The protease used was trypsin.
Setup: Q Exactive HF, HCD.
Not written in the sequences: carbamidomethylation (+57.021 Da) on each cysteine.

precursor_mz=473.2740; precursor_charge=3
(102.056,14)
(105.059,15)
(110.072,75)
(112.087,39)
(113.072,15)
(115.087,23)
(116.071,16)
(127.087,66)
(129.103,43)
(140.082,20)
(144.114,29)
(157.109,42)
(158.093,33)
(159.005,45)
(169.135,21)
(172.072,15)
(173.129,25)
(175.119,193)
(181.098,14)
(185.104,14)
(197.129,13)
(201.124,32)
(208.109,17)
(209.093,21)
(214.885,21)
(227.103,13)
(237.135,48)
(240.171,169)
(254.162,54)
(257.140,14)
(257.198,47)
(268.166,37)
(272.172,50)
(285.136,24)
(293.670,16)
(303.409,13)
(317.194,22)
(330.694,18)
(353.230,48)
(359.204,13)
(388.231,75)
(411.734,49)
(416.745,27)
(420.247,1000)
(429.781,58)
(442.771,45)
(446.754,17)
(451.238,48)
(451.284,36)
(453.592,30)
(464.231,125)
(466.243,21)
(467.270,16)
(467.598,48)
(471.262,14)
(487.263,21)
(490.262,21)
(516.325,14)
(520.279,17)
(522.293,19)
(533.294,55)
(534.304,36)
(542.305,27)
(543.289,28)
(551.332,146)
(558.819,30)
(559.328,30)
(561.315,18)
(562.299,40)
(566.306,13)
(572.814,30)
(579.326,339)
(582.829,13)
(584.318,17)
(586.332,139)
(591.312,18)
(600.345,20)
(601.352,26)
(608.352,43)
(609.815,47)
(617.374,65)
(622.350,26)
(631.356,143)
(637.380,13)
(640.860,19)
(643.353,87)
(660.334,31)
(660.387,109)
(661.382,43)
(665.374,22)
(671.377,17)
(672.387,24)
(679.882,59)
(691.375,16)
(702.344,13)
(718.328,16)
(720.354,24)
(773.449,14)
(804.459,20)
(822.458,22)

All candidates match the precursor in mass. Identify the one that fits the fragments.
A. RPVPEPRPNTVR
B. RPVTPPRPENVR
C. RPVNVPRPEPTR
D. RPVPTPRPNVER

Choice A (RPVPEPRPNTVR). b and y ions that find a matching peak: 14 for A, 10 for B, 8 for C and 8 for D.

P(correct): 99%
Interpreted peaks: 175.119 (y(1)+); 586.332 (y(5)+); 293.670 (y(5)++); 420.247 (y(7)++); 533.294 (y(9)++); 582.829 (y(10)++); 631.356 (y(11)++); 254.162 (b(2)+); 353.230 (b(3)+); 579.326 (b(5)+); 416.745 (b(7)++); 522.293 (b(9)++); 572.814 (b(10)++); 622.350 (b(11)++); 157.109 (y(1)-H2O+); 158.093 (y(1)-NH3+); 822.458 (y(7)-NH3+); 411.734 (y(7)-NH3++); 237.135 (b(2)-NH3+); 561.315 (b(5)-H2O+); 562.299 (b(5)-NH3+); 551.332 (a(5)+); 467.270 (p-H2O+++); 467.598 (p-NH3+++); 169.135 (int. PV-CO); 173.129 (int. TV-CO); 197.129 (int. PV); 201.124 (int. TV); 209.093 (int. PE-H2O); 227.103 (int. PE); 520.279 (int. PVPEP); 566.306 (int. PRPNT); 665.374 (int. PRPNTV); 102.056 (imm E); 112.087 (imm R-NH3)